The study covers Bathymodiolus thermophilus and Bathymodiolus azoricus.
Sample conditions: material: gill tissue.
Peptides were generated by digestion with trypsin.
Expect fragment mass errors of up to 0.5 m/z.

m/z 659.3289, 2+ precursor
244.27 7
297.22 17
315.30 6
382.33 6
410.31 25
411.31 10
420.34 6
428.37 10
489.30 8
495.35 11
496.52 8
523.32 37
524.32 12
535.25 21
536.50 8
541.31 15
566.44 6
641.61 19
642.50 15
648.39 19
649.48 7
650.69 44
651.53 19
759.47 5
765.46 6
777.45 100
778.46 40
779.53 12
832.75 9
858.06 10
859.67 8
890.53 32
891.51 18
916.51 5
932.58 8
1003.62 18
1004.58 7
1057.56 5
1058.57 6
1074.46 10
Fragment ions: {"297.22": "b3-18", "315.30": "b3", "410.31": "b4-18", "420.34": "y4", "428.37": "b4", "523.32": "b5-18", "535.25": "y5", "541.31": "b5", "566.44": "y10^2", "648.39": "y6", "649.48": "y6 isotope", "650.69": "precursor-18^2", "759.47": "y7-18", "765.46": "b7-18", "777.45": "y7", "778.46": "y7 isotope", "890.53": "y8", "891.51": "y8 isotope", "1003.62": "y9", "1004.58": "y9 isotope"}
Candidate peptides: {"EGQLIEIDGSEK": "99%"}
Calculated mass: 1316.6460 Da
Cleavages seen: 7 of 11
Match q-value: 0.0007
Precursor neutral mass: 1316.643 Da
Residues whose order the peaks leave open: E1-G2, G9-K12